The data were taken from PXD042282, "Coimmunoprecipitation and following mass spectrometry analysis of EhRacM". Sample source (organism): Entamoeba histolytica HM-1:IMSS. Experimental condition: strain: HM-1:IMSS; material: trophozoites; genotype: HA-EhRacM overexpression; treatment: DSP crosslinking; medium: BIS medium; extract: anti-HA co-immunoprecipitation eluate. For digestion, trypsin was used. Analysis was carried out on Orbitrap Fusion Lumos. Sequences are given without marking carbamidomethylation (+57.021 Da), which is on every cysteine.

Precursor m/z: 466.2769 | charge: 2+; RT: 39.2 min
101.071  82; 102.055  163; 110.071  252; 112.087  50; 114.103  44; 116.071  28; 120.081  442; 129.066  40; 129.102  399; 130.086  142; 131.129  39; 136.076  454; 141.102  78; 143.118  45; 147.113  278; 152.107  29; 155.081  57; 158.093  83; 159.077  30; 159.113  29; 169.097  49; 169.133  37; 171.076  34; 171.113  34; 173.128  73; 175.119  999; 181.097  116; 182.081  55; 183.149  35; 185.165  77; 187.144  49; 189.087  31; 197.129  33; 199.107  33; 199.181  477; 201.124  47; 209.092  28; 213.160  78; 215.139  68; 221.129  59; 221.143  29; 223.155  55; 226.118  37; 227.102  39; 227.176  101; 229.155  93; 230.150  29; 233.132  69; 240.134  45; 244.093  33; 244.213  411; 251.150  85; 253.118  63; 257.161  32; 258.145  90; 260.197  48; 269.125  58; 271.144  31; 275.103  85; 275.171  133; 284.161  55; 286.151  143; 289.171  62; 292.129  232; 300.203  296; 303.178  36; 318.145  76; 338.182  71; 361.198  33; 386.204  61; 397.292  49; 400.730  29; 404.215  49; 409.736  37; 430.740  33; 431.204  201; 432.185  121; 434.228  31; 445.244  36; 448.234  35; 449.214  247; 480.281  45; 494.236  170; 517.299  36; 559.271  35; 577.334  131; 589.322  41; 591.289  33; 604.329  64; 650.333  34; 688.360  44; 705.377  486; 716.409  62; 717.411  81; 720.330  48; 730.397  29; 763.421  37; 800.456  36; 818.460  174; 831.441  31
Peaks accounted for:
immonium Q 101.071
immonium E 102.055
y1-H2O+ 129.102
y1-NH3+ 130.086
y1+ 147.113
a2+ 199.181
b2+ 227.176
y2-H2O+ 257.161
y2-NH3+ 258.145
y2+ 275.171
y3-H2O+ 386.204
y7-H2O++ 400.730
y3+ 404.215
y7++ 409.736
y4+ 517.299
y5+ 604.329
y6+ 705.377
y7-H2O+ 800.456
y7+ 818.460
Top hit: IITSLEQK (prob. 99%)
Modified residues: none; Mass error: +0.7 ppm; Matched intensity: 28%; Order not shown by the fragments: none